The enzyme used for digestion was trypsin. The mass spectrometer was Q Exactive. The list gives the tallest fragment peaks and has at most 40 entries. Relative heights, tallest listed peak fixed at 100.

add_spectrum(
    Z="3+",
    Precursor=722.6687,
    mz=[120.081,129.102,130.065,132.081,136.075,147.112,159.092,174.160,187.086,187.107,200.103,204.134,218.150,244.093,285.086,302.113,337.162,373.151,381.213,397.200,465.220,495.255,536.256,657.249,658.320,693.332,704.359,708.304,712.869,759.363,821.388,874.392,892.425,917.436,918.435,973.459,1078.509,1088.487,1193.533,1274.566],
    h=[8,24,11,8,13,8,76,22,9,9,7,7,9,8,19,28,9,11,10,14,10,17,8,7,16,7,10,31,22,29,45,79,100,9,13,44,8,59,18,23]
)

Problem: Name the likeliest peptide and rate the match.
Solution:
- AQHQAGDLAWDVDTYNYAK	confident, 99%

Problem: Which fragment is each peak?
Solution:
129.102: y1-H2O
136.075: Imm-Y
147.112: y1
159.092: Imm-W
200.103: b2
218.150: y2
244.093: internal AGD
302.113: internal WD
337.162: b3
373.151: internal AWD
381.213: y3
465.220: b4
495.255: y4
536.256: b5
658.320: y5
708.304: b7
759.363: y6
821.388: b8
874.392: y7
892.425: b9
973.459: y8
1078.509: b10
1088.487: y9
1193.533: b11
1274.566: y10